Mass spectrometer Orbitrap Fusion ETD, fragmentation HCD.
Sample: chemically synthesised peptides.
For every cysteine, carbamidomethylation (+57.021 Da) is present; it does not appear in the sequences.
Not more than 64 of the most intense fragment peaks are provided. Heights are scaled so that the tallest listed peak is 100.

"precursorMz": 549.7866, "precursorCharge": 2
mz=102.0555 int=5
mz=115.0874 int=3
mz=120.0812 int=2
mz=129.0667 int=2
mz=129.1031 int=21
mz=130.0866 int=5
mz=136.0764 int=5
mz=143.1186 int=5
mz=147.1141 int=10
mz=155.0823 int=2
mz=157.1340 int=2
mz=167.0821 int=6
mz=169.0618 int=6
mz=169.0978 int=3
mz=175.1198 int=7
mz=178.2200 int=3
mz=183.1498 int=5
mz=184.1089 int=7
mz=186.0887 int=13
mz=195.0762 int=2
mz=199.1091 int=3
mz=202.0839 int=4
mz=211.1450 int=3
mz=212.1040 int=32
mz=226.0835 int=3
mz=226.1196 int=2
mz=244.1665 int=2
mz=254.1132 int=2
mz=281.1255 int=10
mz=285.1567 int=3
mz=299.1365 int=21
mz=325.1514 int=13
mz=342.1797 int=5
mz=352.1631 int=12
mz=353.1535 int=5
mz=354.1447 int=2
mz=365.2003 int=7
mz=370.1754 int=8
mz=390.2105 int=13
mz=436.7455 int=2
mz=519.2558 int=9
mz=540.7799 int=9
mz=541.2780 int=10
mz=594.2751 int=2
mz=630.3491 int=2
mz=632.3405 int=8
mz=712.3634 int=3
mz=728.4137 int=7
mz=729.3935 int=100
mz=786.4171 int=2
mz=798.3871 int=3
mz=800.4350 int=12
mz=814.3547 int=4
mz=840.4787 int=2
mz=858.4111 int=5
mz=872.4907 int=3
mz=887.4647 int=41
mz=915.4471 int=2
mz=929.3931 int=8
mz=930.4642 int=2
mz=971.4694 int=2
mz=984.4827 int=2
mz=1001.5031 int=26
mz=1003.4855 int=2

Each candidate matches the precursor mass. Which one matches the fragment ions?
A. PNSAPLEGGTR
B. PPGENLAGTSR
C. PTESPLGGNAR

Pick A, PNSAPLEGGTR. Counting the matched b and y ions gives 12 for A, 2 for B and 3 for C.

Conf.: 99%
Assigned peaks: {"175.1198": "y1", "390.2105": "y4", "519.2558": "y5", "632.3405": "y6", "729.3935": "y7", "365.2003": "y7²⁺", "800.4350": "y8", "887.4647": "y9", "1001.5031": "y10", "212.1040": "b2", "299.1365": "b3", "370.1754": "b4", "712.3634": "y7-NH3", "984.4827": "y10-NH3", "195.0762": "b2-NH3", "281.1255": "b3-H2O", "352.1631": "b4-H2O", "184.1089": "a2", "342.1797": "a4", "540.7799": "parent-H2O²⁺", "169.0978": "internal-AP", "183.1498": "internal-PL-CO", "202.0839": "internal-NS", "211.1450": "internal-PL", "102.0555": "imm(E)", "541.2780": "parent-H2O²⁺ 13C"}